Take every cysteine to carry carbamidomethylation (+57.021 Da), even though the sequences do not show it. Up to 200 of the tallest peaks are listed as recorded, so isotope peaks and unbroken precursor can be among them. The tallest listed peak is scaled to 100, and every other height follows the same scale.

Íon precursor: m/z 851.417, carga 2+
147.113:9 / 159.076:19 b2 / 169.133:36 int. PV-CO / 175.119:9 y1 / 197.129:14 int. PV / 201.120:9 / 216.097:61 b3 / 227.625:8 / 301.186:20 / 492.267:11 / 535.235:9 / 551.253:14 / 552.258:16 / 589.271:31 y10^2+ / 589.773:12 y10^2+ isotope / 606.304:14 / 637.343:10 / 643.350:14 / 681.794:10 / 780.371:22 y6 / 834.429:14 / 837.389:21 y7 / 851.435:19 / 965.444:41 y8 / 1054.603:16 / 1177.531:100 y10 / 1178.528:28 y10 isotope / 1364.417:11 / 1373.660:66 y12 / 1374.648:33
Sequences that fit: {"SAGLPVPDQGPEFMTR": 0.99}
PTMs: none; Calculated mass: 1700.8192 Da; Bonds covered: 8 of 15; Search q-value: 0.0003; Neutral mass: 1700.819 Da; Order not fixed by the main ion series: S1-A2, P5-V6, P7-D8, P11-T15

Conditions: Digestion was done with trypsin. The mass spectrometer used was Q Exactive, with HCD as the fragmentation method.